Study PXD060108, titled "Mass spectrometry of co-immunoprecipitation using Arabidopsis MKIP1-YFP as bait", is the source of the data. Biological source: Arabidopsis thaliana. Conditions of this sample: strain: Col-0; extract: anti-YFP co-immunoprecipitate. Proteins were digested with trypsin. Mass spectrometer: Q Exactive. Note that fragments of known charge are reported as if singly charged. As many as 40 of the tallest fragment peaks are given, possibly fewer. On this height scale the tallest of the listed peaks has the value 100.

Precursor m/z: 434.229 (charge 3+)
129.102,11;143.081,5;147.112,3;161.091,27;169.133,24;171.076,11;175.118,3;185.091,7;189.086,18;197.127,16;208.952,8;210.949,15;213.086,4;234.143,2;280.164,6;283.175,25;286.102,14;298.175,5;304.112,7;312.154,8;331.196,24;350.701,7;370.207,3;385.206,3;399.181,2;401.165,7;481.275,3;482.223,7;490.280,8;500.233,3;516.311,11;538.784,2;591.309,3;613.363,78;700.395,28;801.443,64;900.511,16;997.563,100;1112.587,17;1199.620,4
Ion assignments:
y1 +K: 147.11
y2 +S: 234.14
y3 +P: 331.20
y5 +GK: 516.31
y6 +P: 613.36
y7 +S: 700.40
y7²⁺: 350.70
y8 +T: 801.44
y9 +V: 900.51
y10 +P: 997.56
y11 +D: 1112.59
y12 +S: 1199.62
b2 +TS: 189.09
b3 +D: 304.11
b4 +P: 401.17
b5 +V: 500.23
y1-H2O: 129.10
y10-H2O²⁺: 490.28
y12-H2O²⁺: 591.31
b2-H2O: 171.08
b3-H2O: 286.10
b5-H2O: 482.22
a2: 161.09
int. PV-CO: 169.13
int. SP: 185.09
int. PV: 197.13
int. DP: 213.09
int. PVT-H2O: 280.16
int. PGK: 283.18
int. PVT: 298.18
int. DPV: 312.15
int. SPGK: 370.21
int. PVTS: 385.21
Ranked matches:
1. TSDPVTSPGKPSK (99%)
PTMs: none; Chemical formula: C55H93N15O21; Calculated mass: 1299.6670 Da